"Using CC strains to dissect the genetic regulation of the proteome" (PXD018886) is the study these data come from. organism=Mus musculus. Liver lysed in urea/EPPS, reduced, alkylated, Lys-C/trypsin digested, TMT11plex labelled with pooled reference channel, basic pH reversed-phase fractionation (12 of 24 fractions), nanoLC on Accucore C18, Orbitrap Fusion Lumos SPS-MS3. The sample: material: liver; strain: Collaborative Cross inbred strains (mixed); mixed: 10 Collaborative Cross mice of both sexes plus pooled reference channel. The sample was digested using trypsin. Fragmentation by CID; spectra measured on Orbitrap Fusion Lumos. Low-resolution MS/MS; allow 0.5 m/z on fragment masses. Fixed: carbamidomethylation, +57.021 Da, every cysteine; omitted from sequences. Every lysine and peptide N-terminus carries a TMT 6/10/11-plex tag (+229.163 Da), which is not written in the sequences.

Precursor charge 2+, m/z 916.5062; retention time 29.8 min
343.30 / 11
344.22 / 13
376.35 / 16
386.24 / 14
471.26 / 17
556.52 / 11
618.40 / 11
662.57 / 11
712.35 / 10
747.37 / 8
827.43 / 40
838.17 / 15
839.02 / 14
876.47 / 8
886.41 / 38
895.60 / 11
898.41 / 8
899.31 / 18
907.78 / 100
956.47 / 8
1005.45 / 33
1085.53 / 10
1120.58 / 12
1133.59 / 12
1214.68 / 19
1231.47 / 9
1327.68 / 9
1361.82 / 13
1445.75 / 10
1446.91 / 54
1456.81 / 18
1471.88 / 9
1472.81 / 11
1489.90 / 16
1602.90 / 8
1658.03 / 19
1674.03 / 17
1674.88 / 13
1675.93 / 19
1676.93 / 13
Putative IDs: {"IQLQDEEELEK": "99%"}
Modified residues: only the fixed ones
Molecular formula: C74[13C]8H136N16[15N]2O28
Theoretical neutral mass: 1830.9981 Da
Precursor error: -0.1 ppm
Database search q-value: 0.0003
Source protein: Cytochrome P450 4A12A (Cyp4a12a, Q91WL5)
Protein's organism: Mus musculus
Precursor neutral mass: 1830.998 Da
Residues whose order the peaks leave open: L3-Q4
Ions assigned: 376.35 -> y1, 618.40 -> y3, 747.37 -> y4, 876.47 -> y5, 1005.45 -> y6, 1120.58 -> y7, 1361.82 -> y9, 1489.90 -> y10, 343.30 -> b1, 471.26 -> b2, 827.43 -> b5, 956.47 -> b6, 1085.53 -> b7, 1214.68 -> b8, 1327.68 -> b9, 1456.81 -> b10, 1471.88 -> y10-H2O, 1472.81 -> y10-NH3, 556.52 -> a3, 907.78 -> precursor-H2O++